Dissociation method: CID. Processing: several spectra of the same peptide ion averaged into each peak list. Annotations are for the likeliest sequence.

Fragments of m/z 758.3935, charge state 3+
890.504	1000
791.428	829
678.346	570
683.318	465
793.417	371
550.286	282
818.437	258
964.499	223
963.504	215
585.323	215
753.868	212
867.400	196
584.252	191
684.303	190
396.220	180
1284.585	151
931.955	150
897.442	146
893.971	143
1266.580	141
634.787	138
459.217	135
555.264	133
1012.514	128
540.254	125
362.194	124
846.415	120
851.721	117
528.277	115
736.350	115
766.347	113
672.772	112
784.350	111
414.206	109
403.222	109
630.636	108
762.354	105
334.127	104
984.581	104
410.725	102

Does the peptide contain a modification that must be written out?
None to report.

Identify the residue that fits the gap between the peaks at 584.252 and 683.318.
Taking the difference yields 99.066, in agreement with valine (V), residue mass 99.068.

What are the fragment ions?
y6 2+ = 396.220, y3 = 403.222, y4 = 550.286, b5 = 584.252, y5 = 678.346, b6 = 683.318, b7-H2O = 766.347, b7 = 784.350, y6 = 791.428, y7 = 890.504, y16 2+ = 893.971, b8 = 897.442, b12-H2O = 1266.580, b12 = 1284.585

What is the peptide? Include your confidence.
ELDEPVTLNDGTVVLQFEVR
Probability correct: 99%
Alternative assignments: none found

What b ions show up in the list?
b5, b6, b7, b8 and b12.

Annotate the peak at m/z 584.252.
Assignment for m/z 584.252: b5, i.e. the first 5 residues (ELDEP), charge 1+.

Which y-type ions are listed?
y3, y4, y5, y6, y7 and y16.